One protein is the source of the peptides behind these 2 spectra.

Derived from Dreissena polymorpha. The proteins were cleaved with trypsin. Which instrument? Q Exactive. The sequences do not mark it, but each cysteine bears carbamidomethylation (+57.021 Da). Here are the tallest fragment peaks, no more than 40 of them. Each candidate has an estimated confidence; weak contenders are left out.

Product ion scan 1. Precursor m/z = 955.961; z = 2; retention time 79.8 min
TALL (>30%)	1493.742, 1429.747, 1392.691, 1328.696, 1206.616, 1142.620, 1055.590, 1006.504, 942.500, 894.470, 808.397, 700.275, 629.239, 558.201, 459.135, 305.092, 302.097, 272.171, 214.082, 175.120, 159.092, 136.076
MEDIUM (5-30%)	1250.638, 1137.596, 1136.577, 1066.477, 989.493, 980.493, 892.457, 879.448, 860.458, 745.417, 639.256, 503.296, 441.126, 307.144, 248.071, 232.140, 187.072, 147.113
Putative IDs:
* SCGLTWSINM(ox)ELSALGR (firm, 99%)
Ions assigned: y11-CH4SO = 1142.620; y11 = 1206.616; y12-CH4SO = 1328.696; b3 = 305.092; y13-CH4SO = 1429.747; y9-CH4SO = 942.500; y9 = 1006.504; y12 = 1392.691; y13 = 1493.742; y10-CH4SO = 1055.590; y1 = 175.120; imm(W) = 159.092; y7 = 745.417; y2 = 232.140; y8 = 892.457; y5 = 503.296; b2 = 248.071

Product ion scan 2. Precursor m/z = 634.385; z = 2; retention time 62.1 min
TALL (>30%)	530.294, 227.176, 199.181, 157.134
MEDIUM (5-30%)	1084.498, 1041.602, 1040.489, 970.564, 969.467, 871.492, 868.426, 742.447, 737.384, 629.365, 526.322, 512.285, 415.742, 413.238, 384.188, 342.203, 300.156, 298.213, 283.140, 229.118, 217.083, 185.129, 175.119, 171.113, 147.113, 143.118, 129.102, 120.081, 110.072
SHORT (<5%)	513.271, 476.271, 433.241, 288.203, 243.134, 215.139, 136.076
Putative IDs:
* IIAVELVPGQTK (firm, 99%)
Ions assigned: y5 = 530.294; a2 = 199.181; IA-CO internal = 157.134; b2 = 227.176; b3 = 298.213; IA internal = 185.129; AVE internal = 300.156; y10 = 1041.602; y6 = 629.365; y8 = 871.492; PGQ internal = 283.140; IAVE internal = 413.238; AV internal = 171.113; AV-CO internal = 143.118; y1-H2O = 129.102; y5-H2O = 512.285; y7 = 742.447; y1 = 147.113; VE internal = 229.118; PGQT internal = 384.188; VEL internal = 342.203; y9 = 970.564; b5 = 526.322; EL-CO internal = 215.139; EL internal = 243.134; y4 = 433.241; y5-NH3 = 513.271

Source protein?
Transglutaminase-like domain-containing protein (DPMN_169876, A0A9D4DXB5).

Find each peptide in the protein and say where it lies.
SCGLTWSINMELSALGR (19-35), IIAVELVPGQTK (617-628).

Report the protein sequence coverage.
Covered: 29 of 771 residues = 4%.